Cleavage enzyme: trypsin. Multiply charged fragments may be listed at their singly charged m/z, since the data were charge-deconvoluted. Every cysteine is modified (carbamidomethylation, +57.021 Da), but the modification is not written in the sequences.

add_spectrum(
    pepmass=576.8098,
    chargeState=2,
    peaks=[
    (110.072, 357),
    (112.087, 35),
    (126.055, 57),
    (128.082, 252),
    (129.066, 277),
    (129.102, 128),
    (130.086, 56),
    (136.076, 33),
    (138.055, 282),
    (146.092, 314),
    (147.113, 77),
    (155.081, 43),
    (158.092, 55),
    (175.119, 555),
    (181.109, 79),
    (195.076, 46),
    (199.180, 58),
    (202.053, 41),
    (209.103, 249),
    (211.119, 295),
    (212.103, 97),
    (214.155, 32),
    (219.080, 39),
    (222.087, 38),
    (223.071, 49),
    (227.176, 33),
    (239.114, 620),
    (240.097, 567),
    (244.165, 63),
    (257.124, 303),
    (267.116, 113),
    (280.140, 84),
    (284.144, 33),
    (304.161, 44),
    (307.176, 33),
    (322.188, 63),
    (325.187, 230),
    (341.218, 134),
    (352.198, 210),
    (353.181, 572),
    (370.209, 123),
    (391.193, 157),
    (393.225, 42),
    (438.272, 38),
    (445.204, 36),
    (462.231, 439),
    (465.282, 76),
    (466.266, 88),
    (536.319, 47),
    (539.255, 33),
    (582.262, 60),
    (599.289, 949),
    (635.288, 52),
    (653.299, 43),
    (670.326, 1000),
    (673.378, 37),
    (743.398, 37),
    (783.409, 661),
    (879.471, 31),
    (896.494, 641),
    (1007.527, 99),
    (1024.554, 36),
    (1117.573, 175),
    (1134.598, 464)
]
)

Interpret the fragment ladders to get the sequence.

The precursor has m/z 576.8098 and charge 2+, which gives a neutral mass of 1151.605 Da.

Take water plus a proton (19.018) as the start and read the y series from the C-terminus:
y1 175.119: +156.101 = R
y2 304.161: +129.042 = E
y3 391.193: +87.032 = S
y4 462.231: +71.038 = A
y5 599.289: +137.058 = H
y6 670.326: +71.037 = A
y7 783.409: +113.083 = L/I
y8 896.494: +113.085 = L/I
y9 1024.554: +128.060 = Q
Interval from the last y ion to the full peptide (MH+): 128.06 = Q

We read the b series from the N-terminus, starting from a proton (1.007):
b2 257.124: +256.117 = maybe Q + Q
b3 370.209: +113.085 = L/I

The peptide QQLLAHASER is the match, with a theoretical mass of 1151.605 Da. The mass differences alone cannot distinguish L from I.

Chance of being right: 99%
Ions assigned: y1 175.12 | y2 304.16 | y3 391.19 | y4 462.23 | y5 599.29 | y6 670.33 | y7 783.41 | y8 896.49 | y9 1024.55 | b2 257.12 | b3 370.21 | y1-NH3 158.09 | y4-NH3 445.20 | y5-NH3 582.26 | y6-NH3 653.30 | y8-NH3 879.47 | y9-NH3 1007.53 | b2-H2O 239.11 | b2-NH3 240.10 | b3-H2O 352.20 | b3-NH3 353.18 | b4-H2O 465.28 | b4-NH3 466.27 | b5-H2O 536.32 | b6-H2O 673.38 | AH-CO internal 181.11 | LL-CO internal 199.18 | AH internal 209.10 | LL internal 227.18 | AHA internal 280.14 | LAH internal 322.19 | LAHA internal 393.23 | imm. H 110.07 | imm. R-NH3 112.09